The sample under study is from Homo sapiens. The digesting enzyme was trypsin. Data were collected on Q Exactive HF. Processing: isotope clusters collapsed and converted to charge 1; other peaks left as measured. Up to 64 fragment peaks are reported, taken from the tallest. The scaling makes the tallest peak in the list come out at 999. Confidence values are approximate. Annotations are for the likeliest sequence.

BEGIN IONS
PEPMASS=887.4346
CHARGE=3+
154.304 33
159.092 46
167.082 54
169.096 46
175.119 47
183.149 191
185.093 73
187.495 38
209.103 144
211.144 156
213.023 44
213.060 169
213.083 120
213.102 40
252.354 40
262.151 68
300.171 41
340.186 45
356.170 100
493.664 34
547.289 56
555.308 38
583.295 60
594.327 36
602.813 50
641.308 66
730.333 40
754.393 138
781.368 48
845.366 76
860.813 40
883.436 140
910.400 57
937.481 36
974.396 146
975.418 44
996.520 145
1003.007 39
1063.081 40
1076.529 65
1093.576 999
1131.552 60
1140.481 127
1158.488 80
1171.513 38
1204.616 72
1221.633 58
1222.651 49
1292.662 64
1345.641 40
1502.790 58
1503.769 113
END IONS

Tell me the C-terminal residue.
R, that is, arginine.

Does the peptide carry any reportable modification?
Yes, this peptide has oxidation on M7.

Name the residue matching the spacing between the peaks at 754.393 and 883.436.
Taking the difference yields 129.043, in agreement with glutamate (E), residue mass 129.043.

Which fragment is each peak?
175.119 [y1 +R] | 262.151 [y2 +S] | 641.308 [y5 +NQH] | 754.393 [y6 +L] | 883.436 [y7 +E] | 996.520 [y8 +L] | 1093.576 [y9 +P] | 547.289 [y9(2+)] | 1221.633 [y10 +Q] | 1292.662 [y11 +A] | 1502.790 [y13 +PL] | 209.103 [b2 +AH] | 356.170 [b3 +F] | 583.295 [b6 +GGI] | 730.333 [b7 +M[Oxidation]] | 845.366 [b8 +D] | 974.396 [b9 +E] | 1158.488 [b11 +PS] | 1131.552 [b21(2+)] | 1076.529 [y9-NH3] | 1204.616 [y10-NH3] | 602.813 [y10-NH3(2+)] | 910.400 [b9-CH4SO] | 1140.481 [b11-H2O] | 167.082 [internal PS-H2O] | 183.149 [internal PL-CO] | 185.093 [internal PS] | 211.144 [internal PL] | 340.186 [internal PLE] | 594.327 [internal PSPLAQ]

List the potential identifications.
AHFGGIM[Oxidation]DEPSPLAQPLELNQHSR [very strong, 99%]